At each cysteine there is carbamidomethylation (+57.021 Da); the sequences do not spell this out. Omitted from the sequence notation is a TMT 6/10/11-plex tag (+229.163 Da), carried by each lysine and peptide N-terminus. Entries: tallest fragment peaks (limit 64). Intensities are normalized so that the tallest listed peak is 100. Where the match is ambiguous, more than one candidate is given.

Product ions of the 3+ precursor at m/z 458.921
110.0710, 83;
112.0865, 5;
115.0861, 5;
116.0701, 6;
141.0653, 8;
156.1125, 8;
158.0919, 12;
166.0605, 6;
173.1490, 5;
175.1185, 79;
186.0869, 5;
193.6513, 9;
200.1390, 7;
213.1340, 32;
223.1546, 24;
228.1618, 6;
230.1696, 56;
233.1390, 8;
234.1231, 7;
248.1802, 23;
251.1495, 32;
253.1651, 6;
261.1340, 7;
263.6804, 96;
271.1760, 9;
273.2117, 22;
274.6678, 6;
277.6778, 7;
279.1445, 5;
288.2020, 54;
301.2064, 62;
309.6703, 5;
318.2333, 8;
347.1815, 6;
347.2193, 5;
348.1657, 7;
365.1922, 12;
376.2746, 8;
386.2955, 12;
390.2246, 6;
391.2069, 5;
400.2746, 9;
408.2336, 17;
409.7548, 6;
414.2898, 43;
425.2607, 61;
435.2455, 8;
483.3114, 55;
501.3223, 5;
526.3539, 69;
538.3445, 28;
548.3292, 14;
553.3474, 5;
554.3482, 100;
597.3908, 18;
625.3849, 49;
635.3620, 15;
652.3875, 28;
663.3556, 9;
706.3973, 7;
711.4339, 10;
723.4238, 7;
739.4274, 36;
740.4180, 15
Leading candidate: AIS(ph)AANLHLR, almost certain
Modified residues: phosphorylation on S3
Chemical formula: C54[13C]4H101N17[15N]O18P
Calculated monoisotopic mass: 1373.7383 Da
Matched intensity: 68%
Source protein: Pre-mRNA-processing-splicing factor 8 (PRPF8, Q6P2Q9)
Position in protein: 2077-2086
Protein's organism: Homo sapiens
Neutral mass: 1373.741 Da
Order not shown by the fragments: S3-A4
Peak assignments: b4-98 554.3482 | immonium H 110.0710 | y1 175.1185 | b1 301.2064 | y3 425.2607 | intact tag 230.1696 | b3-98 483.3114 | y2 288.2020 | b5-98 625.3849 | b2 414.2898 | b6-98 739.4274 | y3^2 213.1340 | internal LH 251.1495 | y5 652.3875 | y4 538.3445 | internal LH-28 223.1546 | a1 273.2117 | y3-17 408.2336 | y5-17 635.3620 | internal NLH 365.1922 | y1-17 158.0919 | a2 386.2955 | y2-17 271.1760 | y6-17 706.3973 | y6 723.4238 | immonium R-17 112.0865 | internal AN 186.0869

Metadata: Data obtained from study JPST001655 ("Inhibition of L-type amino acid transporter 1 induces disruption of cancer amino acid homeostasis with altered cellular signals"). The biological material was derived from Homo sapiens. Experimental condition: material: biliary tract cancer cells; strain: KKU-100; time: 15 min; extract: Fe(III)-IMAC phosphopeptide enrichment. Proteolysis: trypsin. Run on Q Exactive.